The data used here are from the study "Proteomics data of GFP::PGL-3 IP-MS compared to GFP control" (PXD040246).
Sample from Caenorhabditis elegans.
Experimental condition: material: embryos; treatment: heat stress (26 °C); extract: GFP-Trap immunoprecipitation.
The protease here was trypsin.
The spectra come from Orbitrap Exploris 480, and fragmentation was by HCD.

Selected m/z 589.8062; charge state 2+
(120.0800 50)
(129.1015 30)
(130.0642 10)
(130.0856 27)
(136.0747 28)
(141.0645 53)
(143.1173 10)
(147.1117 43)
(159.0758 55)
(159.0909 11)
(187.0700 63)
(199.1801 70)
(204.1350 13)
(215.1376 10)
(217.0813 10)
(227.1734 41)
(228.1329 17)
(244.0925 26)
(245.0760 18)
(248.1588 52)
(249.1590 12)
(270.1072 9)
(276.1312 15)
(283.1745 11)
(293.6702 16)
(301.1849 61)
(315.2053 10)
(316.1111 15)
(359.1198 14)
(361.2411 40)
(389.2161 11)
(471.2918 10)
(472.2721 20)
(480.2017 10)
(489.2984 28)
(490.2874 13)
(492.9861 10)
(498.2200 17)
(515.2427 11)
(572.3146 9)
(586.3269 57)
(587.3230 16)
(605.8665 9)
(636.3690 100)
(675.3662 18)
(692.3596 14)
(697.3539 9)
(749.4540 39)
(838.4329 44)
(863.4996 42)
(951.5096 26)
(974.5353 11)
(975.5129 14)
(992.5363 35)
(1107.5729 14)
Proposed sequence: ADENLFQLTK, secure, 99%
Mods: none
Elemental formula: C52H83N13O18
Precursor mass error: -0.0 ppm
Matched intensity: 57%
Bonds covered: 9 of 9
Source protein: RNA polymerase II subunit A C-terminal domain phosphatase (fcp-1, Q95QG8)
Organism: Caenorhabditis elegans
Neutral mass: 1177.598 Da
Order not fixed by the main ion series: none
Fragment annotation:
y5	636.3690
b2	187.0700
a2	159.0758
y2	248.1588
Imm-F	120.0800
y1	147.1117
y7	863.4996
y3	361.2411
y6	749.4540
y8	992.5363
y1-H2O	129.1015
y4	489.2984
y1-NH3	130.0856
int(EN)	244.0925
y4-NH3	472.2721
int(DE)	245.0760
int(NL)	228.1329
b3	316.1111
int(FQ)	276.1312
y9	1107.5729
int(DEN)	359.1198
y8-NH3	975.5129
int(LFQ)	389.2161
y8-H2O	974.5353
int(LT)	215.1376
int(DE-CO)	217.0813
y4-H2O	471.2918